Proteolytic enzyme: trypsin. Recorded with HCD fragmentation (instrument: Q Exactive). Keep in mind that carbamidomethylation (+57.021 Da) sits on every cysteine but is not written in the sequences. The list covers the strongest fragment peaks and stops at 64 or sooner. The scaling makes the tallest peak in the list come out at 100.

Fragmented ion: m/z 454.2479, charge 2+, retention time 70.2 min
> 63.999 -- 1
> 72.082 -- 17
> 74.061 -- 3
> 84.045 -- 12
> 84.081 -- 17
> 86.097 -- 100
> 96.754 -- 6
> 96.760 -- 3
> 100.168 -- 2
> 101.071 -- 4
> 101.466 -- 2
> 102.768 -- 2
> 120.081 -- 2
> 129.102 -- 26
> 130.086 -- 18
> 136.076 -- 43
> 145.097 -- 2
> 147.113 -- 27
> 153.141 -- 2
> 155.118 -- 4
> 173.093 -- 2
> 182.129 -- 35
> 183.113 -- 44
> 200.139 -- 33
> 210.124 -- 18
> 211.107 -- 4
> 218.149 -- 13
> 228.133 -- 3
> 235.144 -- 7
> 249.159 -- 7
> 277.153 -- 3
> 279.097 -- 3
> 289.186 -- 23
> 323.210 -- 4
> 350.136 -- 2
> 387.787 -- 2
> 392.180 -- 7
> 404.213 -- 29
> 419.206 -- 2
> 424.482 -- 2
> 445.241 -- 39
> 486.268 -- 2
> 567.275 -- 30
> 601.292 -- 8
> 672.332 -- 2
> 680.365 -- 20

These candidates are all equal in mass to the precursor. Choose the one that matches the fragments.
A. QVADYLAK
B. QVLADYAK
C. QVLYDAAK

Choose C, QVLYDAAK.

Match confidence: very high, 99%
Assignments:
- 72.082: imm(V)
- 84.045: imm(Q-NH3)
- 84.081: imm(K-NH3)
- 86.097: imm(L/I)
- 101.071: a1
- 129.102: y1-H2O
- 130.086: y1-NH3
- 136.076: imm(Y)
- 147.113: y1
- 200.139: a2
- 210.124: b2-H2O
- 211.107: b2-NH3
- 218.149: y2
- 228.133: b2
- 249.159: int(LY-CO)
- 277.153: int(LY)
- 279.097: int(YD)
- 289.186: y3
- 323.210: b3-H2O
- 350.136: int(YDA)
- 392.180: int(LYD)
- 404.213: y4
- 445.241: precursor-H2O²⁺
- 486.268: b4-H2O
- 567.275: y5
- 601.292: b5-H2O
- 672.332: b6-H2O
- 680.365: y6